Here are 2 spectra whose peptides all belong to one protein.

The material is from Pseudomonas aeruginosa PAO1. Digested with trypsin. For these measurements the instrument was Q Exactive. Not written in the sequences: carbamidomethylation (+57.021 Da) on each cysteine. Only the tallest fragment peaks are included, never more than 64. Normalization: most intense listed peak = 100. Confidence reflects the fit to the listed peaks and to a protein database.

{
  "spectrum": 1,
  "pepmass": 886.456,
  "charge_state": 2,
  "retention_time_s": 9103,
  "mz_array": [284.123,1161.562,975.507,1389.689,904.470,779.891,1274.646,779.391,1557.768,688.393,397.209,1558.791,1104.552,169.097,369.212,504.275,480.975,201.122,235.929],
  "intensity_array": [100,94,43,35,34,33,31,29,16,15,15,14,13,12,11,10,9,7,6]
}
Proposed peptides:
* LTPADLGEASEALSLER, very high, 99%
Identified fragments: 169.097 = int PA, 201.122 = int LS, 284.123 = int PAD, 397.209 = int PADL, 504.275 = y4, 688.393 = y6, 779.391 = y15^2, 779.891 = y15^2 M+1, 904.470 = y8, 975.507 = y9, 1104.552 = y10, 1161.562 = y11, 1274.646 = y12, 1389.689 = y13, 1557.768 = y15

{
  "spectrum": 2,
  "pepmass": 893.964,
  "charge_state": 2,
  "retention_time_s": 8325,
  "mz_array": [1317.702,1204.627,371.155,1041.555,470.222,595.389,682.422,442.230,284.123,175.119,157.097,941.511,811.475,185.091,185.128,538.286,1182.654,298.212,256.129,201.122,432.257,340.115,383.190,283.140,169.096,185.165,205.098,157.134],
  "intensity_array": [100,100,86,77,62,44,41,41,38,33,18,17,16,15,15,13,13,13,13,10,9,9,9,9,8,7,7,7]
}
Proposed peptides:
* SPADVLYTEESPPLIR, very high, 99%
Identified fragments: 157.097 = a2, 169.096 = int PA, 175.119 = y1, 185.091 = b2, 256.129 = b3, 284.123 = int PAD, 371.155 = b4, 383.190 = int PADV, 442.230 = a5, 470.222 = b5, 595.389 = y5, 682.422 = y6, 811.475 = y7, 1041.555 = y9, 1204.627 = y10, 1317.702 = y11

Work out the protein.
Ferric iron-binding periplasmic protein HitA (hitA, Q9HVA8).

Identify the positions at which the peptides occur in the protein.
SPADVLYTEESPPLIR (79-94), LTPADLGEASEALSLER (314-330).

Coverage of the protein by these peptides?
Sequence coverage: 33/335 residues, 10%.